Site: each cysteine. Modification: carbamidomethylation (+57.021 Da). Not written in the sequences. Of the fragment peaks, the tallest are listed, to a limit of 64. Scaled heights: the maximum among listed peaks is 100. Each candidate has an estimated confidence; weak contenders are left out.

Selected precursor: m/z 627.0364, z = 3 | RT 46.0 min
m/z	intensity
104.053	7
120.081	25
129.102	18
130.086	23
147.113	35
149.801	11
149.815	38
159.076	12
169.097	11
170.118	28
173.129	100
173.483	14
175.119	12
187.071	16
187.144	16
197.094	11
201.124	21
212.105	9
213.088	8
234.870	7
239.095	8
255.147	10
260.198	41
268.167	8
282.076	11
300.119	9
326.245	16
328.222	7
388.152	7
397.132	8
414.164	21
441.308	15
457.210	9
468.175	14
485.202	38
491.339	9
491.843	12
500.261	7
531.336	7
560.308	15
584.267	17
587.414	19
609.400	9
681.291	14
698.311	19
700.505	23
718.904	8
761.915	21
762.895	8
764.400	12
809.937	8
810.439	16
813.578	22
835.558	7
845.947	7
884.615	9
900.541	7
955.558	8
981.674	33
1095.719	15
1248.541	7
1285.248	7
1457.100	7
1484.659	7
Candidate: TVPSDNAVNPAILK[hydroxyisobutyryl]LLK
Reliability: 0.85
Other candidates: none in contention
Theoretical neutral mass: 1878.0826 Da
Precursor mass error: +2.5 ppm
Explained intensity: 49%
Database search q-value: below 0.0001
Organism: Mus musculus
Neutral mass: 1878.087 Da
Residues the ladder does not order: T1-V2, P3-V8
Peak assignments: {"y1-H2O+": 129.102, "y1-NH3+": 130.086, "y1+": 147.113, "a2+": 173.129, "y3++": 187.144, "b2+": 201.124, "y2+": 260.198, "PSD internal": 300.119, "PSDN internal": 414.164, "ILK[hydroxyisobutyryl] internal": 441.308, "PSDNA internal": 485.202, "y8++": 491.339, "PSDNAV internal": 584.267, "y4+": 587.414, "PAILK[hydroxyisobutyryl] internal": 609.400, "y5+": 700.505, "y6+": 813.578, "y7+": 884.615, "y8+": 981.674, "y9+": 1095.719}

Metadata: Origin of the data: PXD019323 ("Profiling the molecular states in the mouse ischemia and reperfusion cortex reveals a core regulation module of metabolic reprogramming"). Sample species: Mus musculus. Enzyme: trypsin. Instrument and fragmentation method: Q Exactive Plus, HCD.